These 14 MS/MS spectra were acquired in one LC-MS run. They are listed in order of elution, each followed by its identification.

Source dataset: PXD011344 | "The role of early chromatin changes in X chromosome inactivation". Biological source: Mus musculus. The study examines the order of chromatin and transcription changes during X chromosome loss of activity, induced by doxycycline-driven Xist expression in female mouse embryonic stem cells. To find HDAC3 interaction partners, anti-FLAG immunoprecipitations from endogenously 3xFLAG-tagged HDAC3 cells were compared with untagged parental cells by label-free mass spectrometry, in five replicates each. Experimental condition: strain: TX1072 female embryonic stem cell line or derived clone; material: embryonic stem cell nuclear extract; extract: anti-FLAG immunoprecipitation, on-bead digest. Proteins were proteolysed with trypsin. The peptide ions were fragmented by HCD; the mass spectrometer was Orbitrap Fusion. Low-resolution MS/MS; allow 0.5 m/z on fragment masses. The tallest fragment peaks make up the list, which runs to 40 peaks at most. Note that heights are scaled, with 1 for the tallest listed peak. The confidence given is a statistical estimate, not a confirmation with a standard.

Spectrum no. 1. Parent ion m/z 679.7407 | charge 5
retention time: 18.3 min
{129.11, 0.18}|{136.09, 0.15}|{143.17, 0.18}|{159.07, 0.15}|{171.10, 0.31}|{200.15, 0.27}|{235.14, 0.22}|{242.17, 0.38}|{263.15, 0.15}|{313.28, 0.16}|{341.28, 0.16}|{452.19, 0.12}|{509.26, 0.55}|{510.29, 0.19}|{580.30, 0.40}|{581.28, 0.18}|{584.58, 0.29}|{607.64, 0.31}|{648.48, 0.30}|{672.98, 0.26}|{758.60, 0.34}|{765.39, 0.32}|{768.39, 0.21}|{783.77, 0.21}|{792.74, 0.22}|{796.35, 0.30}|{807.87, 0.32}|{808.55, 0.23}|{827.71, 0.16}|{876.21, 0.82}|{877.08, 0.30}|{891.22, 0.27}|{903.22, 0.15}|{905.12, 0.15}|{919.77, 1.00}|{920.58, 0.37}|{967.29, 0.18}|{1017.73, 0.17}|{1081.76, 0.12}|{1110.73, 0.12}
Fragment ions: 452.19 is y(4), 509.26 is y(5) +G, 580.30 is y(6) +A, 765.39 is y(8) +GQ, 171.10 is b(2) +VA, 242.17 is b(3) +A, 341.28 is b(4) +V, 235.14 is b(5)^2+ +Q, 758.60 is b(22)^3+, 143.17 is a(2), 313.28 is a(4), 510.29 is y(5) iso1, 581.28 is y(6) iso1
Shortlist: {"VAAVQPPEEGPSRKDGNKVDVVGATQGQAGSCSR": "90%"}
PTMs: none | Monoisotopic mass: 3393.6695 Da | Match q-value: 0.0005 | Species: Mus musculus | Observed mass: 3393.667 Da | Order taken from the database: V1-A2, P6-V22, G23-Q26, G27-Q28, S31-R34

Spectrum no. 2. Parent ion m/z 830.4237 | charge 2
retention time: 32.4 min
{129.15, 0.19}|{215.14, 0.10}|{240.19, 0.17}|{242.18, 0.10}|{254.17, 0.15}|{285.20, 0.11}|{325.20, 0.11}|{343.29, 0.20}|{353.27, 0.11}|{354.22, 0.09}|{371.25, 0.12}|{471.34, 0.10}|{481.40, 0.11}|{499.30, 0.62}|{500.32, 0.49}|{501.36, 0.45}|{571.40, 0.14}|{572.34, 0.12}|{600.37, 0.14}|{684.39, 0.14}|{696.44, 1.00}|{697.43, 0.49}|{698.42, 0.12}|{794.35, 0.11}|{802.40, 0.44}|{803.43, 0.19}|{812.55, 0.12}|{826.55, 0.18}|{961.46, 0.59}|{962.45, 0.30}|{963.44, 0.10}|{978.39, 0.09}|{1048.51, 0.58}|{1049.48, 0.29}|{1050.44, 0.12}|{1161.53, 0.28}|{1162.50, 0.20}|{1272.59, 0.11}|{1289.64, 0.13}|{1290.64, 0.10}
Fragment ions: 961.46 is y(8), 1048.51 is y(9) +S, 1161.53 is y(10) +L, 1289.64 is y(11) +Q, 215.14 is b(2) +LT, 371.25 is b(4) +GV, 499.30 is b(5) +Q, 129.15 is y(1)-18, 1272.59 is y(11)-17, 254.17 is b(3)-18, 353.27 is b(4)-18, 343.29 is a(4), 471.34 is a(5), 481.40 is y(8)^2+ or b(5)-18, 962.45 is y(8) iso1, 1049.48 is y(9) iso1, 1162.50 is y(10) iso1, 1290.64 is y(11) iso1
Shortlist: {"LTGVQLSPSNQQEMK": "90%"}
PTMs: none | Monoisotopic mass: 1658.8298 Da | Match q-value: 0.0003 | Species: Mus musculus | Observed mass: 1658.833 Da | Order taken from the database: L1-T2, G3-V4, P8-K15

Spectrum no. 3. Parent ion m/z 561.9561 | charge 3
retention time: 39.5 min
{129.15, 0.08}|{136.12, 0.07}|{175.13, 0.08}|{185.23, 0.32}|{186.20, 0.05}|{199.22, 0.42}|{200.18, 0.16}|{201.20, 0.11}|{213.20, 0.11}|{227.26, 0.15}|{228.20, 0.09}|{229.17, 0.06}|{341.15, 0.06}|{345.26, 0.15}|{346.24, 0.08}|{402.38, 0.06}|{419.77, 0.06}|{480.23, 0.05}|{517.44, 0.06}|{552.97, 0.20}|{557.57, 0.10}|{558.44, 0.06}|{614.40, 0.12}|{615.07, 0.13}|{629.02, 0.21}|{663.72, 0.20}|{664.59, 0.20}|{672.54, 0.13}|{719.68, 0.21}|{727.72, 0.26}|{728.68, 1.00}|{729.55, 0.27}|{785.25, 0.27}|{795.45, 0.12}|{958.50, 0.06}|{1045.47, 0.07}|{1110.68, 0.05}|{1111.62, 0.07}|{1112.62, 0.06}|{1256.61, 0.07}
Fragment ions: 341.15 is y(3) +PPK, 557.57 is y(11)^2+, 614.40 is y(12)^2+ +L, 728.68 is y(14)^2+ +DN, 1256.61 is b(12), 629.02 is b(12)^2+, 672.54 is b(13)^2+ +S, 129.15 is y(1)-18, 227.26 is y(2)-17, 663.72 is b(13)-18^2+ or b(13)-17^2+
Shortlist: {"INDNLSTVNEGVSPPK": "90%"}
PTMs: none | Monoisotopic mass: 1682.8475 Da | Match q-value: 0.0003 | Species: Mus musculus | Observed mass: 1682.846 Da | Order taken from the database: I1-N2, D3-N4, S6-V12, P14-K16

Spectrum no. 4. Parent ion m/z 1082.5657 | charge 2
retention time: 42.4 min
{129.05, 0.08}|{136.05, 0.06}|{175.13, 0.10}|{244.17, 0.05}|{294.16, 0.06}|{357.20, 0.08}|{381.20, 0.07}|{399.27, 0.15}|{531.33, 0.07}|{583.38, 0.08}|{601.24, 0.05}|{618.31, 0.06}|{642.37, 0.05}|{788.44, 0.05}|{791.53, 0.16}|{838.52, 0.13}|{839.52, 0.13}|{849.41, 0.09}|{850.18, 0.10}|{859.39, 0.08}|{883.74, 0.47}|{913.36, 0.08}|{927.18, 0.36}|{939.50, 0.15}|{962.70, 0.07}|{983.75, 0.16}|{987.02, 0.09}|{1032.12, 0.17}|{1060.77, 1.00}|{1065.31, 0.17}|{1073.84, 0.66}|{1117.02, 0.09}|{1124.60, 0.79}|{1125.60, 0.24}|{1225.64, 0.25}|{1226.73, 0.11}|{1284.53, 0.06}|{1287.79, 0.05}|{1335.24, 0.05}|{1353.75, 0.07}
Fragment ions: 175.13 is y(1) +R, 531.33 is y(4) +PMQ, 618.31 is y(5) +S, 788.44 is y(7) +AV, 859.39 is y(8) +A, 1124.60 is y(11) +PPA, 1225.64 is y(12) +T, 1353.75 is y(13) +K, 791.53 is y(15)^2+ +PM, 883.74 is y(17)^2+ +PS, 927.18 is y(18)^2+ +S, 983.75 is y(19)^2+ +L, 1032.12 is y(20)^2+ +P, 399.27 is b(4), 583.38 is b(6) +PS, 939.50 is b(9) +PMK, 601.24 is y(5)-17, 913.36 is y(9)-17, 294.16 is b(3)-18, 381.20 is b(4)-18, 1287.79 is b(13)-18, 1073.84 is precursor-18^2+, 1125.60 is y(11) iso1, 1226.73 is y(12) iso1
Shortlist: {"TPLSPSPMKTPPAAAVSPMQR": "99%"}
PTMs: none | Monoisotopic mass: 2163.1180 Da | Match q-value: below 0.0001 | Species: Mus musculus | Observed mass: 2163.117 Da | Order taken from the database: P5-S6, P7-M8, P11-A13, A15-V16, P18-Q20

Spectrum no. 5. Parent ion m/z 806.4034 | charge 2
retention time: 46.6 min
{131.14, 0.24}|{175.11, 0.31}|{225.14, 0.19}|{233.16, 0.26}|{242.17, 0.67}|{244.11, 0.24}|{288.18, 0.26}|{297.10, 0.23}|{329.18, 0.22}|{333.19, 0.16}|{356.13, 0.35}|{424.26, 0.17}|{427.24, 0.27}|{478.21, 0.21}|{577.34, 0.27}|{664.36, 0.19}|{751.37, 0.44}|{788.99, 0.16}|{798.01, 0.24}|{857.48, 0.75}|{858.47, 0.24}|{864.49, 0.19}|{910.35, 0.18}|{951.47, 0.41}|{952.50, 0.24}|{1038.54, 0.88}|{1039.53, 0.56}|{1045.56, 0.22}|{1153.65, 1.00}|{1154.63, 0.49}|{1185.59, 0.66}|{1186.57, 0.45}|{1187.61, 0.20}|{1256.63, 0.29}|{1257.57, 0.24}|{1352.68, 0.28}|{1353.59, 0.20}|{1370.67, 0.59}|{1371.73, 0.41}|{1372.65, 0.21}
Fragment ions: 175.11 is y(1) +R, 478.21 is y(4) +SSE, 577.34 is y(5) +V, 664.36 is y(6) +S, 751.37 is y(7) +S, 864.49 is y(8) +L, 951.47 is y(9) +S, 1038.54 is y(10) +S, 1185.59 is y(11) +F, 1256.63 is y(12) +A, 1370.67 is y(13) +N, 242.17 is b(2) +LQ, 356.13 is b(3) +N, 427.24 is b(4) +A, 1352.68 is y(13)-18, 225.14 is b(2)-17, 952.50 is y(9) iso1, 1039.53 is y(10) iso1, 1186.57 is y(11) iso1, 1257.57 is y(12) iso1, 1371.73 is y(13) iso1
Shortlist: {"LQNAFSSLSSVSSER": "99%"}
PTMs: none | Monoisotopic mass: 1610.7900 Da | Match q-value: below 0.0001 | Species: Mus musculus | Observed mass: 1610.792 Da | Order taken from the database: L1-Q2, S12-E14

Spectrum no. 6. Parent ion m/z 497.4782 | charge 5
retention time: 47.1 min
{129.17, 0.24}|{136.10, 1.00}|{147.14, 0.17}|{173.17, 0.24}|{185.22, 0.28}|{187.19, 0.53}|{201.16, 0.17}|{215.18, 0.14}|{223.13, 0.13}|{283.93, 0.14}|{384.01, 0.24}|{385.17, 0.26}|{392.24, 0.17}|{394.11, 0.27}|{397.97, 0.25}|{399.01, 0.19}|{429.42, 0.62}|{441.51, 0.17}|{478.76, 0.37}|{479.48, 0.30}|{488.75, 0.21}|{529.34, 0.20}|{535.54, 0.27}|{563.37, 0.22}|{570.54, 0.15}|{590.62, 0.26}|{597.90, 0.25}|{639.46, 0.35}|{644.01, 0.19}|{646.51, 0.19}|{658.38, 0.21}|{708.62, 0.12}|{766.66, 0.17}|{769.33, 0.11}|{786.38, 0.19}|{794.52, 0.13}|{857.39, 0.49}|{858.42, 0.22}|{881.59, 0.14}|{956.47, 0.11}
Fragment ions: 147.14 is y(1) +K, 392.24 is y(4) +GTS, 529.34 is y(5) +H, 658.38 is y(6) +E, 786.38 is y(7) +Q, 857.39 is y(8) +A, 429.42 is y(8)^2+, 956.47 is y(9) +V, 478.76 is y(9)^2+, 535.54 is y(10)^2+ +L, 794.52 is b(7), 397.97 is b(7)^2+, 644.01 is b(11)^2+, 769.33 is y(7)-17, 129.17 is a(1) or y(1)-18, 136.10 is imm. Y, 858.42 is y(8) iso1
Shortlist: {"RKPVLSLLSYEQLVAQEHGTSK": "90%"}
PTMs: none | Monoisotopic mass: 2482.3544 Da | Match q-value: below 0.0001 | Species: Mus musculus | Observed mass: 2482.355 Da | Order taken from the database: R1-L7, L8-E11, G19-S21

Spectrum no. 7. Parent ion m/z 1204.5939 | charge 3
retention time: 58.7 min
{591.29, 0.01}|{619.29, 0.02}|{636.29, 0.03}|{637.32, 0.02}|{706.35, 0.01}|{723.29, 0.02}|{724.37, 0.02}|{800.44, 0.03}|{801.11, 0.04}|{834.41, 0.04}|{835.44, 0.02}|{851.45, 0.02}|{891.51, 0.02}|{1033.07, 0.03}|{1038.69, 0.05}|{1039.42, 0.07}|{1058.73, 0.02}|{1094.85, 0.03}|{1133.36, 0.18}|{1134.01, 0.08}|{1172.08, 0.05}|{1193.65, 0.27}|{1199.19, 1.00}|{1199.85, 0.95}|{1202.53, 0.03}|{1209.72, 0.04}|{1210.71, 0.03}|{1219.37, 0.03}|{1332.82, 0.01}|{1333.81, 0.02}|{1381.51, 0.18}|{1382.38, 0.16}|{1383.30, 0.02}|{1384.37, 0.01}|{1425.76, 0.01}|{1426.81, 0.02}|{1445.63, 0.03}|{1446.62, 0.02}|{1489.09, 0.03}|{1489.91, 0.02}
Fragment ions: 1209.72 is y(11), 800.44 is y(14)^2+ +FSR, 1058.73 is y(19)^2+, 1219.37 is y(22)^2+ +YAS, 1381.51 is y(26)^2+, 1489.09 is y(28)^2+ +SQ, 1038.69 is y(29)^3+ +H, 1133.36 is y(31)^3+ +PW, 636.29 is b(5), 723.29 is b(6) +S, 619.29 is b(5)-17, 1210.71 is y(11) iso1
Shortlist: {"QSPWHSQPAGVYASSSVQDFSRPPPQLLSTSNR": "90%"}
PTMs: none | Monoisotopic mass: 3610.7553 Da | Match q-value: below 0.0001 | Species: Mus musculus | Observed mass: 3610.760 Da | Order taken from the database: Q1-S2, P3-W4, P8-V11, Y12-S14, S15-D19, F20-R22, P23-R33

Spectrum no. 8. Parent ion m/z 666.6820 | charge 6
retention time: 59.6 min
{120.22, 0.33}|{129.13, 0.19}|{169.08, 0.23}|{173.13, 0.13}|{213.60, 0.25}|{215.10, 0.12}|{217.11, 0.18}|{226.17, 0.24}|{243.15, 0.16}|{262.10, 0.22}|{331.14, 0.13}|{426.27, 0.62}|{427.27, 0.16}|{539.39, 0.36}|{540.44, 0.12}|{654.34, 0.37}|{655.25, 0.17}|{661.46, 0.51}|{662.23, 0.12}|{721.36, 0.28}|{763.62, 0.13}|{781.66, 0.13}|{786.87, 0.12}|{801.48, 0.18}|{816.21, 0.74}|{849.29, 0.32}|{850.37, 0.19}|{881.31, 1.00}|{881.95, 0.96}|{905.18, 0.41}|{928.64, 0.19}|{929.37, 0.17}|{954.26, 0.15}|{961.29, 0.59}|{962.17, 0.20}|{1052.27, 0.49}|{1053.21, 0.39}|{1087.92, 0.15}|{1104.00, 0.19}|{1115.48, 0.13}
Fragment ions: 426.27 is y(4), 213.60 is y(4)^2+, 539.39 is y(5) +L, 654.34 is y(6) +D, 801.48 is y(7) +F, 816.21 is y(22)^3+, 881.31 is y(24)^3+ +PV, 905.18 is y(25)^3+ +A, 928.64 is y(26)^3+ +A, 961.29 is y(27)^3+ +P, 262.10 is b(2) +FN, 1115.48 is b(10), 331.14 is b(3)-18, 120.22 is imm. F, 427.27 is y(4) iso1, 540.44 is y(5) iso1, 655.25 is y(6) iso1
Shortlist: {"FNSLPKPDSEPAAPVGYKRPGSSRPASWTLFDLPGPR": "90%"}
PTMs: none | Monoisotopic mass: 3994.0490 Da | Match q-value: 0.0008 | Species: Mus musculus | Observed mass: 3994.048 Da | Order taken from the database: F1-N2, S3-E10, P14-V15, G16-L30, P34-R37

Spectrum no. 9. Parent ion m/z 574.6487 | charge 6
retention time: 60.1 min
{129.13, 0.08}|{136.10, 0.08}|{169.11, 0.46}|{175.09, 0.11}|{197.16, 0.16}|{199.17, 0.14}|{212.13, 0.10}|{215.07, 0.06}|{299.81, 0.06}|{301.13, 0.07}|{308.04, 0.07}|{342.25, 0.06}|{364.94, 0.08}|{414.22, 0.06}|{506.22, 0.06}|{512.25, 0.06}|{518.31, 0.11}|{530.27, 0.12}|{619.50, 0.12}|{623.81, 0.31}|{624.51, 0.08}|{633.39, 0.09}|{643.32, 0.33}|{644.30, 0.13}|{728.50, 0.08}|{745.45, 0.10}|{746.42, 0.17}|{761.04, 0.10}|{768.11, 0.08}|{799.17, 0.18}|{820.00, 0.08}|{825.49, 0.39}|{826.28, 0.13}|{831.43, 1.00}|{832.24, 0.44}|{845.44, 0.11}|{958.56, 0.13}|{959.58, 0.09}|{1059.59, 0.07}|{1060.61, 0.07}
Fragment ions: 175.09 is y(1) +R, 518.31 is y(4) +SQK, 633.39 is y(5) +D, 746.42 is y(6) +L, 845.44 is y(7) +V, 958.56 is y(8) +L, 1059.59 is y(9) +T, 761.04 is y(21)^3+, 831.43 is y(23)^3+ +PN, 530.27 is b(5), 643.32 is b(6) +I, 414.22 is y(3)-17, 212.13 is b(2)-18, 512.25 is b(5)-18, 728.50 is y(6)-18 or a(7), 825.49 is a(8) or y(23)-18^3+, 644.30 is b(6) iso1, 959.58 is y(8) iso1
Shortlist: {"TKDGQILPVPNVVVRDVACGANHTLVLDSQKR": "90%"}
PTMs: none | Monoisotopic mass: 3441.8515 Da | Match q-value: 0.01 | Species: Mus musculus | Observed mass: 3441.849 Da | Order taken from the database: T1-Q5, L7-V9, P10-N11, V12-H23, S29-K31

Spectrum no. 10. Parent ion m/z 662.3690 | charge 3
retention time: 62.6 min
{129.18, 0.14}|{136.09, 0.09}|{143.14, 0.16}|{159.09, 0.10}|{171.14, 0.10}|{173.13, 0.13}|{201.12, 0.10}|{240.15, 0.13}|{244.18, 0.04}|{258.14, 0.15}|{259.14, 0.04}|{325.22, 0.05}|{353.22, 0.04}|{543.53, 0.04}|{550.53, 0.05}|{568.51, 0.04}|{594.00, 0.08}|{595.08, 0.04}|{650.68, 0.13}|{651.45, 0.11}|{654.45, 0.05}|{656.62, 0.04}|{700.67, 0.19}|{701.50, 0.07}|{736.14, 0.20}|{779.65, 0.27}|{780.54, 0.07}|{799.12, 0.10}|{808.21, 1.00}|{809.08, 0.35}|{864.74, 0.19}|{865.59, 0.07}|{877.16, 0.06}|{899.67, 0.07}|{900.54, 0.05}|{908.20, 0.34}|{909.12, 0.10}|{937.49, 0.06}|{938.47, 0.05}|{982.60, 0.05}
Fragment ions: 550.53 is y(10)^2+, 594.00 is y(11)^2+ +S, 650.68 is y(12)^2+ +N, 700.67 is y(13)^2+ +V, 736.14 is y(14)^2+ +A, 779.65 is y(15)^2+ +S, 808.21 is y(16)^2+ +G, 864.74 is y(17)^2+ +L, 908.20 is y(18)^2+ +S, 171.14 is b(2) +GL, 258.14 is b(3) +S, 240.15 is b(3)-18, 353.22 is b(4)-18, 143.14 is a(2), 656.62 is precursor-18^3+
Shortlist: {"GLSLGSAVNSPVLFSPAGRR": "90%"}
PTMs: none | Monoisotopic mass: 1984.0854 Da | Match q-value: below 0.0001 | Species: Mus musculus | Observed mass: 1984.085 Da | Order taken from the database: G1-L2, P11-R20

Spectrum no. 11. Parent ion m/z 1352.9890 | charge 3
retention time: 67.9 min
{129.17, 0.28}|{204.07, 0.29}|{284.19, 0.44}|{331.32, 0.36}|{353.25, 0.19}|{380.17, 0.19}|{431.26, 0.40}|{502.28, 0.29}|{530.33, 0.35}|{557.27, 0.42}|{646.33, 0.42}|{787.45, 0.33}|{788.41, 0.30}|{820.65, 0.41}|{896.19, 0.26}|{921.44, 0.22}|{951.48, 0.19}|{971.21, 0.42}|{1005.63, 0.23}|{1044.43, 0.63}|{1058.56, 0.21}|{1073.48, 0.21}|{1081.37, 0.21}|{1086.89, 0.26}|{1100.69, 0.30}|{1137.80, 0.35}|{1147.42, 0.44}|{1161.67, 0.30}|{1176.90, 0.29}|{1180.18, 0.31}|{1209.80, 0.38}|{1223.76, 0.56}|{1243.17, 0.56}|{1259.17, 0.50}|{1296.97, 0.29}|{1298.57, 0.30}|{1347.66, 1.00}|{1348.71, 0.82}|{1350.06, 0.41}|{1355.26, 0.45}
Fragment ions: 331.32 is y(3) +LAK, 646.33 is y(6) +SLD, 1044.43 is y(20)^2+, 1180.18 is y(23)^2+ +SGK, 1223.76 is y(24)^2+ +S, 921.44 is y(27)^3+ +SEV, 1176.90 is y(33)^3+, 1209.80 is y(34)^3+ +V, 284.19 is b(3) +GIL, 431.26 is b(4) +F, 530.33 is b(5) +V, 787.45 is b(7) +KE, 1243.17 is b(35)^3+, 129.17 is y(1)-18, 1073.48 is y(10)-17, 502.28 is y(9)^2+ or a(5)
Shortlist: {"GILFVKEYMNTSEVSSGKPVSSHCDSPSSIEDSLDLAK": "90%"}
PTMs: none | Monoisotopic mass: 4055.9344 Da | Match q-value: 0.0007 | Observed mass: 4055.945 Da | Order taken from the database: G1-L3, K6-E7, Y8-T11, S12-V14, S16-K18, P19-D32, S33-D35, L36-K38

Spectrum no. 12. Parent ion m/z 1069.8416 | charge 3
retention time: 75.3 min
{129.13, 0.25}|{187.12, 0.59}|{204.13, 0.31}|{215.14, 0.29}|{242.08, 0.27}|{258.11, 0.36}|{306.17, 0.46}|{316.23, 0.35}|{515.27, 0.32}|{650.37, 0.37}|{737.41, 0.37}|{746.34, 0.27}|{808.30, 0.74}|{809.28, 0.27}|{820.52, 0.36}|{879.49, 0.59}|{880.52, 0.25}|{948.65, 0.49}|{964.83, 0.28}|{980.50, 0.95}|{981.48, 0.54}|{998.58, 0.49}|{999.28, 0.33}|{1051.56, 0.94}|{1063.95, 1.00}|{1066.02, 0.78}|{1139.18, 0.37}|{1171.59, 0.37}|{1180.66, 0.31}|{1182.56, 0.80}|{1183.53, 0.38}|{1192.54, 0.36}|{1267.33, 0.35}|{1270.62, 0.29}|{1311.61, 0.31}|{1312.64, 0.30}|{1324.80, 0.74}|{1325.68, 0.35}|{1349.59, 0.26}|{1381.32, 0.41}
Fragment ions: 306.17 is y(2) +MR, 1267.33 is y(21)^2+, 1324.80 is y(22)^2+ +D, 1381.32 is y(23)^2+ +L, 964.83 is y(24)^3+ +M, 998.58 is y(25)^3+ +T, 215.14 is b(2) +TI, 316.23 is b(3) +T, 737.41 is b(13)^2+, 187.12 is a(2), 1063.95 is precursor-18^3+
Shortlist: {"TITMLDEQGEQLNRIEEGMDQINKDMR": "90%"}
PTMs: none | Monoisotopic mass: 3206.5006 Da | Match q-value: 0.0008 | Species: Mus musculus | Observed mass: 3206.503 Da | Order taken from the database: T1-I2, E7-N13, R14-D25, M26-R27

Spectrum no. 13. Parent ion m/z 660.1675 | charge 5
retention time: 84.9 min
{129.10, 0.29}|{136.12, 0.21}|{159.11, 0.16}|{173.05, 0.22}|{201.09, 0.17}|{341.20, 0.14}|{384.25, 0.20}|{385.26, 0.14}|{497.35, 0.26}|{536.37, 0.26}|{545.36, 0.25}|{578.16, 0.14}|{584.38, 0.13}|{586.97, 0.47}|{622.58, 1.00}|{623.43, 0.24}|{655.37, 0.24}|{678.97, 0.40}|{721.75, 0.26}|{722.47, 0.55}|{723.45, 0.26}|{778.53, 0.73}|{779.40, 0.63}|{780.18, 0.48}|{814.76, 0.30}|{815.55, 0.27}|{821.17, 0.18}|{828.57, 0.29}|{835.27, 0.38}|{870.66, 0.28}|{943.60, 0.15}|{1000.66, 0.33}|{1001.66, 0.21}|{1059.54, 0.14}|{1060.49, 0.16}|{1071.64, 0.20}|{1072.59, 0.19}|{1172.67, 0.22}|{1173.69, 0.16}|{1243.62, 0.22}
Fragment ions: 545.36 is y(4), 828.57 is y(7) +GLI, 943.60 is y(8) +D, 1000.66 is y(9) +G, 1071.64 is y(10) +A, 536.37 is y(10)^2+, 1172.67 is y(11) +T, 1243.62 is y(12) +A, 622.58 is y(12)^2+, 678.97 is y(13)^2+ +L, 814.76 is y(16)^2+ +ANS, 136.12 is b(3)^2+ +KAA, 384.25 is b(4) +I, 497.35 is b(5) +I, 584.38 is b(6) +S, 655.37 is b(7) +A, 778.53 is b(16)^2+, 835.27 is b(17)^2+ +I, 870.66 is b(18)^2+ +A, 129.10 is y(1)-18, 1001.66 is y(9) iso1, 1173.69 is y(11) iso1
Shortlist: {"KAAIISAEGDSKAAELIANSLATAGDGLIELRK": "99%"}
PTMs: none | Monoisotopic mass: 3295.7987 Da | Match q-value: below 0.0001 | Species: Mus musculus | Observed mass: 3295.801 Da | Order taken from the database: K1-A3, E8-L16, N19-S20, G27-I29, E30-K33

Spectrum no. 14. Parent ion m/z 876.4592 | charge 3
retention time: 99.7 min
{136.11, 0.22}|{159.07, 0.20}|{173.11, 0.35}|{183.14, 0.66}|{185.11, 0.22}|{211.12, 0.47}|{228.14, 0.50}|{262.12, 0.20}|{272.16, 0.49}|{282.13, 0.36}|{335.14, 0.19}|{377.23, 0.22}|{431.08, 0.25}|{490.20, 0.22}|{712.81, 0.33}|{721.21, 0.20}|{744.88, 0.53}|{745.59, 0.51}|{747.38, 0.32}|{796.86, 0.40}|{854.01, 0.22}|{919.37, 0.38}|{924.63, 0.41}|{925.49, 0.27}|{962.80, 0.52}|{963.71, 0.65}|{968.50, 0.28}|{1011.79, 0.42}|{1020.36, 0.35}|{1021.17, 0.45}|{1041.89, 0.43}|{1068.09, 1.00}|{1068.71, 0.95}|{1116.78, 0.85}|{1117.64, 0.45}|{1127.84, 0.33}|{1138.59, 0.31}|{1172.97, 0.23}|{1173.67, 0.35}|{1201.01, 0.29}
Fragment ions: 963.71 is y(9), 272.16 is b(2) +RD, 185.11 is b(3)^2+ +P, 1116.78 is b(11), 712.81 is b(14)^2+ +LHG, 1127.84 is b(23)^2+, 431.08 is y(4) or b(8)^2+, 1117.64 is b(11) iso1
Shortlist: {"RDPAGHRAAAILHGGSPDFVGNGKAR": "90%"}
PTMs: none | Monoisotopic mass: 2626.3589 Da | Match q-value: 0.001 | Species: Mus musculus | Observed mass: 2626.356 Da | Order taken from the database: R1-D2, A4-I11, L12-G14, G15-P17, D18-G23, K24-R26